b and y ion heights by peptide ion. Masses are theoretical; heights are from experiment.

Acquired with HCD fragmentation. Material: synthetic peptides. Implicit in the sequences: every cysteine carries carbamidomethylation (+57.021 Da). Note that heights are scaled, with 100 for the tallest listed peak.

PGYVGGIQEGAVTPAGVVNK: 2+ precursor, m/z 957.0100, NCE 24
147.1128 8 y1
155.0815 6 b2
261.1557 37 y2
318.1448 41 b3
360.2242 38 y3
417.2133 39 b4
459.2926 6 y4
474.2347 14 b5
516.3140 17 y5
531.2562 20 b6
587.3511 3 y6
644.3402 46 b7
684.4039 100 y7
748.9070 4 y16^2
772.3988 23 b8
785.4516 63 y8
798.4412 9 y17^2
879.9729 10 y18^2
884.5200 21 y9
901.4414 38 b9
908.4836 4 y19^2
955.5571 10 y10
958.4629 6 b10
1012.5786 48 y11
1029.5000 17 b11
1128.5684 42 b12
1141.6212 29 y12
1229.6161 58 b13
1269.6797 40 y13
1382.7638 8 y14
1397.7059 7 b15
1439.7853 17 y15
1454.7274 8 b16
1496.8068 45 y16
1553.7958 17 b17
1595.8751 7 y17
1652.8643 10 b18

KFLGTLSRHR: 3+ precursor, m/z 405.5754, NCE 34
175.1190 49 y1
234.6431 1 y3^2
276.1707 2 b2
278.1591 1 y4^2
312.1779 7 y2
385.2250 3 y6^2
389.2547 1 b3
413.7357 24 y7^2
468.2790 1 y3
470.2778 73 y8^2
520.8036 1 b9^2
543.8120 100 y9^2
555.3110 2 y4
826.4642 3 y7

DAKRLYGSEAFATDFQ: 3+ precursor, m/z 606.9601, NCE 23
147.0764 72 y1
187.0713 1 b2
294.1448 24 y2
409.1718 2 y3
510.2195 2 y4
510.7591 1 b9^2
546.2776 6 b10^2
581.2566 1 y5
584.3515 1 b5
619.8118 14 b11^2
655.3304 18 b12^2
705.8542 10 b13^2
747.4148 2 b6
763.3677 100 b14^2
804.4363 1 b7
836.9019 33 b15^2
1020.5109 1 b9
1091.5480 1 b10
1238.6165 1 b11

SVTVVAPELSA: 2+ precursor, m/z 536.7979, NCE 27
177.0870 100 y2
187.1077 45 b2
288.1554 24 b3
290.1711 12 y3
387.2238 36 b4
486.2922 30 b5
516.2664 95 y5
557.3293 25 b6
587.3035 78 y6
783.4247 22 b8
886.4880 5 y9
896.5088 5 b9